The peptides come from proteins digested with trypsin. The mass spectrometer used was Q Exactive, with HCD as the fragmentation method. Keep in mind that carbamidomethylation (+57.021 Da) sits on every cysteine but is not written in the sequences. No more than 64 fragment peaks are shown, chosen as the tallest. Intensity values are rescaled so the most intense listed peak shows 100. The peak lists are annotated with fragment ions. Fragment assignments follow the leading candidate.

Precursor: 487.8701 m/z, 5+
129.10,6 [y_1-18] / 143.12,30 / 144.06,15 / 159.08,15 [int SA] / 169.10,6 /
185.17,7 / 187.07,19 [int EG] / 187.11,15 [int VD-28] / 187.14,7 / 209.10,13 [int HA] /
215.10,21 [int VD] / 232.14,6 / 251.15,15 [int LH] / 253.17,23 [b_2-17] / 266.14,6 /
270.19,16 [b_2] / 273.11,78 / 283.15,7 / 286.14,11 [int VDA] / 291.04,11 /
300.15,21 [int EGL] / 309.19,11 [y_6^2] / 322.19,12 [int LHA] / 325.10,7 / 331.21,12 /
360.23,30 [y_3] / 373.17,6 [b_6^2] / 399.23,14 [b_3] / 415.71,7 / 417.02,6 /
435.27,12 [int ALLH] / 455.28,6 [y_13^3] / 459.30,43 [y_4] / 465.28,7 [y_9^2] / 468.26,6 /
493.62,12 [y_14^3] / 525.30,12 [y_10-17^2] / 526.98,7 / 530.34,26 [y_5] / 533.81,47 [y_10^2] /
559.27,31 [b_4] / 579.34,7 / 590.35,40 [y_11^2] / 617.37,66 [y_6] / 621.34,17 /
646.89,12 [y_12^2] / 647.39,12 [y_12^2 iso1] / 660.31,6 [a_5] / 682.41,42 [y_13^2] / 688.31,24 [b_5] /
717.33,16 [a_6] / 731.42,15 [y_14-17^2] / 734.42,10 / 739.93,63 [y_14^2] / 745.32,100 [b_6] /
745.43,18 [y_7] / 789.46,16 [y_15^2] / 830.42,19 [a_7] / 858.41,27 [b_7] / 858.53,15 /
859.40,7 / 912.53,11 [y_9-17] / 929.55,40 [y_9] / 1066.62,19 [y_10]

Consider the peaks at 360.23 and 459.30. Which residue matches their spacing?
With a residue mass of 99.07, valine (V) matches the gap of 99.07.

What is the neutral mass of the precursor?
The neutral mass is 2434.314 Da, from (m/z − 1.00728) × 5.

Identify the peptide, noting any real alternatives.
1. LRECEGLVDALLHALQSAVGRK, probability 99%

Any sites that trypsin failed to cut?
The enzyme failed to cut after R2 and R21, giving a count of 2.

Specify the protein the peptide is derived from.
Splicing regulator ARVCF (ARVCF, O00192), residues 540 to 561.

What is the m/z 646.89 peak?
m/z 646.89 = y_12^2; the last 12 residues (LLHALQSAVGRK), charge 2+.

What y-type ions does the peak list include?
y3, y4, y5, y6, y7, y9, y10, y11, y12, y13, y14 and y15.